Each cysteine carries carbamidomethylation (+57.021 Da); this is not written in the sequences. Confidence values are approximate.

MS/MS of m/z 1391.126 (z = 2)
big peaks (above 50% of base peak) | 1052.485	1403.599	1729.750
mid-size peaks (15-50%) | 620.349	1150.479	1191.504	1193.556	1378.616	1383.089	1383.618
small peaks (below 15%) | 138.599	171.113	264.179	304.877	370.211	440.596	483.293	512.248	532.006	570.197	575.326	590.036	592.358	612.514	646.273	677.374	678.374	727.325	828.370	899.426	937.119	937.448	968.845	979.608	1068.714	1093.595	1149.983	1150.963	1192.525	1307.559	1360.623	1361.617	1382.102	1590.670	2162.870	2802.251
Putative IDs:
1. AVAQLHGMEDPTQPDYEATSQSYSR (99%)
Modifications: none
Chemical formula: C117H177N33O44S
Monoisotopic mass: 2780.2348 Da
Share of listed intensity explained: 65%
Explained peaks:
171.113,b2+
370.211,b4+
483.293,b5+
512.248,y4+
592.358,a6+
620.349,b6+
677.374,b7+
727.325,y6+
828.370,y7+
899.426,y8+
937.448,b9+
1052.485,b10+
1149.983,y20++
1150.479,y20++ 13C
1191.504,y10+
1360.623,b13-H2O+
1361.617,b13-NH3+
1378.616,b13+
1382.102,prec-H2O++
1403.599,y12+
1729.750,y15+

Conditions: In terms of species, the sample is from Homo sapiens. Sample conditions: method: Q Exactive, LC-MS/MS. Peptides were generated by digestion with trypsin. Tandem mass spectra were obtained by HCD.